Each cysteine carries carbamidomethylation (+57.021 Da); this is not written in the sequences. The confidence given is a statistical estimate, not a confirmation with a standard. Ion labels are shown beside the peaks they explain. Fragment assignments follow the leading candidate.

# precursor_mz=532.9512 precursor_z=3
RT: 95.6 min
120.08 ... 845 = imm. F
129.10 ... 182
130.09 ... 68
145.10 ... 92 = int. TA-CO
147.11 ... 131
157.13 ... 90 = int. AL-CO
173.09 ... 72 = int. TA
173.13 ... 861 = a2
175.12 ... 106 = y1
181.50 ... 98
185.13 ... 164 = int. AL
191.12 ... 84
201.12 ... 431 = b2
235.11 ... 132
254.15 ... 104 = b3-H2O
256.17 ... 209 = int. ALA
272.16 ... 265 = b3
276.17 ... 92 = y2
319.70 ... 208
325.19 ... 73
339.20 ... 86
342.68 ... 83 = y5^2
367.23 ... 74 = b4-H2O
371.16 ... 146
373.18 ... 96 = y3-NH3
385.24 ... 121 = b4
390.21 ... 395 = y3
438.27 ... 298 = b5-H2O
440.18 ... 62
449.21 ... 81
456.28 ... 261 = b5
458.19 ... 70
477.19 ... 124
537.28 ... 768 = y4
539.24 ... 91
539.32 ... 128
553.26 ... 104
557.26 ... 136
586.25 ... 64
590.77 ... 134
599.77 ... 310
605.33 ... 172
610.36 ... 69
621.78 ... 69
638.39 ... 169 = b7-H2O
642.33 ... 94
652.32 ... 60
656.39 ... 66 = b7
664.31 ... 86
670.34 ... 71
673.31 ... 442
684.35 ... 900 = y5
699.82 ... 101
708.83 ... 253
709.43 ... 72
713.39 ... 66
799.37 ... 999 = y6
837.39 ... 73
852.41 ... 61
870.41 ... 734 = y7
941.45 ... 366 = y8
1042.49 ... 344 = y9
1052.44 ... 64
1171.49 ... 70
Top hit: TVALAVTAADFFNTR, confident, 99%
Mods: none
Molecular formula: C72H113N19O22
Theoretical neutral mass: 1595.8308 Da
Precursor mass error: +0.6 ppm
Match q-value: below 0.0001
Order taken from the database: T1-V2

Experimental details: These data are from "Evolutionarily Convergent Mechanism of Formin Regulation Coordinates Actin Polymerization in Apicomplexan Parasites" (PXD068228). Sample: Toxoplasma gondii ME49. The protease used was trypsin. Note that the instrument was Orbitrap Eclipse.